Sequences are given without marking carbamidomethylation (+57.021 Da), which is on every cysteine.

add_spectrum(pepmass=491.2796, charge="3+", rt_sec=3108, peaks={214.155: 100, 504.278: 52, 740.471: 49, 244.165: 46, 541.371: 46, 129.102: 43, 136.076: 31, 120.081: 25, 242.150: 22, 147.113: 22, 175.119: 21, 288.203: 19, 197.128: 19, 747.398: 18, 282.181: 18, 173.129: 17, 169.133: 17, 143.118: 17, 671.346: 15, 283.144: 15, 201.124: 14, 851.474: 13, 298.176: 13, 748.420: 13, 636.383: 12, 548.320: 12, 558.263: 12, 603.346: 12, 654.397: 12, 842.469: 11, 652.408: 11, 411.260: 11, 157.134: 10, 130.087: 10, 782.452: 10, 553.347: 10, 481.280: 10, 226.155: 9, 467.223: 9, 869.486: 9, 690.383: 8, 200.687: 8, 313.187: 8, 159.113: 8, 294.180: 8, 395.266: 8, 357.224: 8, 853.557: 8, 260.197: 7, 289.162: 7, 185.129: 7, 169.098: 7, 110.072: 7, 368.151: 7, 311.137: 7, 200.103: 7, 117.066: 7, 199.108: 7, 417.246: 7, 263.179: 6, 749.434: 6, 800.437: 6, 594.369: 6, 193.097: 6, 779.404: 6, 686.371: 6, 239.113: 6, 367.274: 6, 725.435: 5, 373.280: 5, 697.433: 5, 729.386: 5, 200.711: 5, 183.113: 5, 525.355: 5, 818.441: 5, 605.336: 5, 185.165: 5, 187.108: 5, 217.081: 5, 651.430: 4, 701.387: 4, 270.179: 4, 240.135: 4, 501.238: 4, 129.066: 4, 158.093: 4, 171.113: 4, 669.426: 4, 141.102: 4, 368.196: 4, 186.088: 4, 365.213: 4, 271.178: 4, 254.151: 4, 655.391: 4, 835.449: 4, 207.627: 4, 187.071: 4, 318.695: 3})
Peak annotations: {"y1 +R": 175.119, "y2 +L": 288.203, "y3 +E": 417.246, "y4 +S": 504.278, "y5 +V": 603.346, "y6 +S": 690.383, "y7 +G": 747.398, "y8 +A": 818.441, "b2 +SL": 201.124, "b3 +R": 357.224, "b5 +PV": 553.347, "b6 +T": 654.397, "b7 +A": 725.435, "b8 +G": 782.452, "b9 +S": 869.486, "y1-NH3": 158.093, "y2-NH3": 271.178, "y7-H2O": 729.386, "b2-H2O": 183.113, "b6-H2O": 636.383, "b6-H2O 2+": 318.695, "b9-H2O": 851.474, "a2": 173.129, "a5": 525.355, "a7": 697.433, "internal-PVT": 298.176}
Top candidate: SLRPVTAGSVSELR
Est. probability: 99%
Mods: none; Theoretical neutral mass: 1470.8154 Da; Precursor mass error: +1.0 ppm; Backbone bonds with an ion: 11 of 13; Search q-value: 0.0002; From protein: Phosphoribosylformylglycinamidine synthase (GEV33_005957, A0A8J6LEV8); Measured neutral mass: 1470.817 Da; Order not shown by the fragments: S1-L2, P4-V5

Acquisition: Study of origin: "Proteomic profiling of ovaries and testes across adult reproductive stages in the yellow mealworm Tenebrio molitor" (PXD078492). Species of origin: Tenebrio molitor. Sample details: material: ovary; time: 1 days post-eclosion. Protease used: trypsin. Instrument used: Q Exactive HF. Fragmentation used: HCD.